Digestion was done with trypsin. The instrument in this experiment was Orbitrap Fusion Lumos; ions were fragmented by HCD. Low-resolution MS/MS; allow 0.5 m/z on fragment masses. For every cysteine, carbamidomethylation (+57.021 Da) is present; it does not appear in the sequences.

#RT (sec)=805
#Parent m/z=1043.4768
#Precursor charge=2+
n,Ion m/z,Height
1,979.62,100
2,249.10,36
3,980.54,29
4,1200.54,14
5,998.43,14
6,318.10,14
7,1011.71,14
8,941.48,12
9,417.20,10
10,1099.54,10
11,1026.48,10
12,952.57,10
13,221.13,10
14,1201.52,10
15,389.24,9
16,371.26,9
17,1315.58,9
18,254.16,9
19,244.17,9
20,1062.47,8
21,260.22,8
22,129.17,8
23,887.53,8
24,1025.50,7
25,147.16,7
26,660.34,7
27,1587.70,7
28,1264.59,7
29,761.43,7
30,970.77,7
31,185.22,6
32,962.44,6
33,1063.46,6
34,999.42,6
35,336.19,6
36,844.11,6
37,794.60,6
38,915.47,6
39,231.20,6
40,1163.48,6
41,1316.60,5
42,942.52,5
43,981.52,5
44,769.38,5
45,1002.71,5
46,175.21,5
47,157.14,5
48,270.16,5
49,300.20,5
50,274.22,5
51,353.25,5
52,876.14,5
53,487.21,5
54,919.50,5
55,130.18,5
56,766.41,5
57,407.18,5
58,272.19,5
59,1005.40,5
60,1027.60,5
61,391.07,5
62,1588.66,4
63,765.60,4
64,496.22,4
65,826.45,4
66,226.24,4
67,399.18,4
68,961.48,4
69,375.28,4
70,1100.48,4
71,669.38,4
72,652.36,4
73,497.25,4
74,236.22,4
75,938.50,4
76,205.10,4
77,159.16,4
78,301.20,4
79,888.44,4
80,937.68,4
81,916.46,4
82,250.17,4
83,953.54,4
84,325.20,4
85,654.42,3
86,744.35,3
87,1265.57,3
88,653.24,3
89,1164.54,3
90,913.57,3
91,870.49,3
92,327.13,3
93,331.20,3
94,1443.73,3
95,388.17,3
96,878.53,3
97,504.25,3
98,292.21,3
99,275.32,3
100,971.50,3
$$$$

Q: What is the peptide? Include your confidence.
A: M(ox)TSVGSQDTTGPM(ox)TRDELK
How sure: secure, 99%

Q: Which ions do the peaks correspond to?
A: y1-18 129.17, y1 147.16, a2 221.13, b2-18 231.20, b2 249.10, y2 260.22, b3-18 318.10, b3 336.19, y3-18 371.26, y3 389.24, a4 407.18, b4-18 417.20, y4-17 487.21, y4 504.25, y5 660.34, y6-17 744.35, y6 761.43, y15^2 826.45, y17^2 919.50, y8 1005.40, y9 1062.47, y11 1264.59, y11+i 1265.57

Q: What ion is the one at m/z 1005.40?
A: The annotation at m/z 1005.40 is y8, which stands for the last 8 residues (PMTRDELK), charge 1+.